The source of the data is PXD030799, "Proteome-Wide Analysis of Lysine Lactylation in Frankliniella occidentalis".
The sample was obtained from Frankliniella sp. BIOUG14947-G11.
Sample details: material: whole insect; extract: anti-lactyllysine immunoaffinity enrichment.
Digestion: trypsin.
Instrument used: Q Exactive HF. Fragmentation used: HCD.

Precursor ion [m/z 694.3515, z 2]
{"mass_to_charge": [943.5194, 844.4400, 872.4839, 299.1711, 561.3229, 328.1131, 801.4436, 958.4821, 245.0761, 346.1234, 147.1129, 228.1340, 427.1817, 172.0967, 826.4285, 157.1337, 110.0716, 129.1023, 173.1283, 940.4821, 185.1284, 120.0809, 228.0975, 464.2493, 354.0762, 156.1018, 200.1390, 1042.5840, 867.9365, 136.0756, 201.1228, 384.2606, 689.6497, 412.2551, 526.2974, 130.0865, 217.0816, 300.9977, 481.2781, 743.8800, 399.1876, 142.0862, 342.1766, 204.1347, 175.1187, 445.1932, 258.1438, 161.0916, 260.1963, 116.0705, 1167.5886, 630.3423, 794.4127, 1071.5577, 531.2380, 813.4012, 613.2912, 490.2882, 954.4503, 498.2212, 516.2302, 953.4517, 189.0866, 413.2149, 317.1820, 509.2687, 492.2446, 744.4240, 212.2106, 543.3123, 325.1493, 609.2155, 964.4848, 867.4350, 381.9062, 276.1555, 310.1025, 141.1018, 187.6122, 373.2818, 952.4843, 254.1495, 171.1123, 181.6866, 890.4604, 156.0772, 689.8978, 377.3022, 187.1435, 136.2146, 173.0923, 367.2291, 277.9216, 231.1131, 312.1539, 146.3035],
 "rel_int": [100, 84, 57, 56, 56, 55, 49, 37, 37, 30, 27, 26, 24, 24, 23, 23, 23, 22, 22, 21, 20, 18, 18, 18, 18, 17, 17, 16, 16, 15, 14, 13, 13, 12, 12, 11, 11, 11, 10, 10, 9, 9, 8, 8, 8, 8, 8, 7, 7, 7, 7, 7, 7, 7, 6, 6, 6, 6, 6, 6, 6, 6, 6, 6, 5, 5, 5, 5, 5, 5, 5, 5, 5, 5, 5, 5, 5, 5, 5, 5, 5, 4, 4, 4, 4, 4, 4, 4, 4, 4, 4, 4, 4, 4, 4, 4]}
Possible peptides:
* DETVAAGQNELLK (prob. 0.90)
Modified residues: none; Monoisotopic mass: 1386.6991 Da; Precursor mass error: -7.7 ppm; Bond coverage: 9 of 12; Neutral mass: 1386.688 Da
Peaks accounted for: y1 (147.1129), y2 (260.1963), y3 (373.2818), y6 (744.4240), y7 (801.4436), y8 (872.4839), y9 (943.5194), y10 (1042.5840), b2 (245.0761), b3 (346.1234), b4 (445.1932), b5 (516.2302), y1-H2O (129.1023), y1-NH3 (130.0865), b3-H2O (328.1131), b4-H2O (427.1817), b5-H2O (498.2212), a2 (217.0816), internal VAAG (299.1711)